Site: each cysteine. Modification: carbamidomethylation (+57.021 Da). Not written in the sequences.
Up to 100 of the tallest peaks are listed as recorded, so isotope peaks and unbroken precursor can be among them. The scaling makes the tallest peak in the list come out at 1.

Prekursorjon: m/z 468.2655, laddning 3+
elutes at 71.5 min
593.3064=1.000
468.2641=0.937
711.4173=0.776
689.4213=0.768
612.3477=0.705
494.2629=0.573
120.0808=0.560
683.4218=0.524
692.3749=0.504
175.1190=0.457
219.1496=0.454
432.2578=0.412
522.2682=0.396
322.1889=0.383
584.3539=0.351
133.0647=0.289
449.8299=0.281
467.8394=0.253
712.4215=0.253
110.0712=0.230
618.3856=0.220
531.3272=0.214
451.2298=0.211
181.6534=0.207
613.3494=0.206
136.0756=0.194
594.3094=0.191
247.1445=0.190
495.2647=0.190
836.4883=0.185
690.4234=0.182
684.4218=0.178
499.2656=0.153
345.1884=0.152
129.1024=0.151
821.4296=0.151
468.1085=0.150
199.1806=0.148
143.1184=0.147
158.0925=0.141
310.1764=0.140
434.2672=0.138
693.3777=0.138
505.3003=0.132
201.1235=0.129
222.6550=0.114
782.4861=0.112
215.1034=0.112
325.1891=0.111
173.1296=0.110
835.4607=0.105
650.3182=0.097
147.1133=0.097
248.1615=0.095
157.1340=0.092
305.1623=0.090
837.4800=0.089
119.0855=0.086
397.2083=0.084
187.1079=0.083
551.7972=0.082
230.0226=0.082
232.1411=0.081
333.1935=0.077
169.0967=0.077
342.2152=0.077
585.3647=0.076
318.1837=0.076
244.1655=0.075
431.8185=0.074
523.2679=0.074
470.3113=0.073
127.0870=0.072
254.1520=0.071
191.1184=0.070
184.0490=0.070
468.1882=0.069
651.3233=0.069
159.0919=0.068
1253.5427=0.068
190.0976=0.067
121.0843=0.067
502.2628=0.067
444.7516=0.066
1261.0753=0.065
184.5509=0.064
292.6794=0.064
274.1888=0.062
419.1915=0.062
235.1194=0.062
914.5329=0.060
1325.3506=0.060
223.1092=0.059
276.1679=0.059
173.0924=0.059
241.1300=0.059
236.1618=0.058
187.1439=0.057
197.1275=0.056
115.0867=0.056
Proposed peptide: STRPGLVVAAEFR
Assignment confidence: confident, 99%
Runners-up: nothing close
Chemical formula: C62H103N19O18; Monoisotopic mass: 1401.7728 Da; Share of listed intensity explained: 48%; Bond coverage: 9 of 12; Neutral mass: 1401.775 Da; Order taken from the database: S1-R3, P4-G5
Peaks accounted for: imm. F (120.0808), imm. F isotope (121.0843), y1-NH3 (158.0925), y1 (175.1190), b5-H2O++ (241.1300), y2-NH3 (305.1623), y2 (322.1889), b3 (345.1884), int AAEF (419.1915), b9-H2O++ (432.2578), y3 (451.2298), p+++ (468.2641), b5 (499.2656), y4 (522.2682), y4 isotope (523.2679), a6 (584.3539), y5 (593.3064), y5 isotope (594.3094), b6 (612.3477), b6 isotope (613.3494), a7 (683.4218), a7 isotope (684.4218), y6 (692.3749), y6 isotope (693.3777), b7 (711.4173), b7 isotope (712.4215)

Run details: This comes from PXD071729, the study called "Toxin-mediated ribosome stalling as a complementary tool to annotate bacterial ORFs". Sample source (organism): Mycobacterium tuberculosis H37Rv. Protein cleavage by trypsin. The data come from Orbitrap Eclipse.